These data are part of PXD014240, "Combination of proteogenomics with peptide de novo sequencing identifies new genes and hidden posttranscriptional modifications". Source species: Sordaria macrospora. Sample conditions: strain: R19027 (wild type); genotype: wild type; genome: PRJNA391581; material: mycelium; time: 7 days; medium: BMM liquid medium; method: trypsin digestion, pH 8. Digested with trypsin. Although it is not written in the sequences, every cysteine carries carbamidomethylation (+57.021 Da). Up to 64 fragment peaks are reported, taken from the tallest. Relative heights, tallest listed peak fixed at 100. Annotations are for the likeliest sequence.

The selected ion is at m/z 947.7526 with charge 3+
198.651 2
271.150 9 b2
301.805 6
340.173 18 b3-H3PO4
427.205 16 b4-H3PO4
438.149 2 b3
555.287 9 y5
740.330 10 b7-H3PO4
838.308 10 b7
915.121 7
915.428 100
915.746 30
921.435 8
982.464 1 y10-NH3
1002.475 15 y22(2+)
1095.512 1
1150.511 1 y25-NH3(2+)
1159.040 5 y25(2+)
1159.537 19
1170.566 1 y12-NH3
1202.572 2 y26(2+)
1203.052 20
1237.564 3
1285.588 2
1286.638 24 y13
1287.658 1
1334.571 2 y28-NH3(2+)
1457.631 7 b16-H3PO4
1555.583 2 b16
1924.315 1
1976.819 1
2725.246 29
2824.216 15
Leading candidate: RNS[+79.9663]SPTDASGAAGSTDVTSGGSSRPGPER
Reliability: about even
Other contenders: RNSS[+79.9663]PTDASGAAGSTDVTSGGSSRPGPER - less likely
Same sequence; the site is what is uncertain.
Measured neutral mass: 2840.236 Da